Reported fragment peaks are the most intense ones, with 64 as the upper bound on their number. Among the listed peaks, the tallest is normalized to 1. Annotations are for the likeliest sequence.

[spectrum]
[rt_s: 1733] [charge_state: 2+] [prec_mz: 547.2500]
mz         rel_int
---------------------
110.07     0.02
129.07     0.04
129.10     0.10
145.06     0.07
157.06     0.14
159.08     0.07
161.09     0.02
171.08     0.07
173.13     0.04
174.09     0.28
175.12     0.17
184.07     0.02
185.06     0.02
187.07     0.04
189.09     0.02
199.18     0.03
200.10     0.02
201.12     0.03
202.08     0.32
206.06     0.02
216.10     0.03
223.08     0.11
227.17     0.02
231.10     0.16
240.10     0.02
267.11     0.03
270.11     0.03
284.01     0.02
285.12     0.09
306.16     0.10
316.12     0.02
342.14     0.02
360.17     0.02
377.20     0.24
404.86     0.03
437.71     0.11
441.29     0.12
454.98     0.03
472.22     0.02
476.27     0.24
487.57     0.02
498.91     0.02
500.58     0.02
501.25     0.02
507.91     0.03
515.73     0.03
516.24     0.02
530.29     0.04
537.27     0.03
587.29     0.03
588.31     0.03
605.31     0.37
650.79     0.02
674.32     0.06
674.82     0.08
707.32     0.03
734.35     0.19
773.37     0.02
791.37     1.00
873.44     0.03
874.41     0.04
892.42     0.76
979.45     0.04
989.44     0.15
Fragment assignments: y1 +R (175.12) | y2 +M (306.16) | y3 +A (377.20) | y4 +V (476.27) | y5 +E (605.31) | y6 +E (734.35) | y7 +G (791.37) | y8 +T (892.42) | y9 +S (979.45) | b2 +NS (202.08) | y3-NH3 (360.17) | y5-H2O (587.29) | y8-H2O (874.41) | y8-H2O++ (437.71) | b2-H2O (184.07) | b2-NH3 (185.06) | b3-H2O (285.12) | b4-H2O (342.14) | a2 (174.09) | int. TG (159.08) | int. ST-CO (161.09) | int. ST-H2O (171.08) | int. GE (187.07) | int. ST (189.09) | int. GEE (316.12)
Rank 1: NSTGEEVAMR
Confidence: very strong
Modified residues: none
Share of listed intensity explained: 71%
Protein: Prelamin-A/C (LMNA, P02545)
Observed mass: 1092.485 Da
Stretches of unproven order: none

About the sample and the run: Taxonomy: Homo sapiens. Fragmentation type: HCD.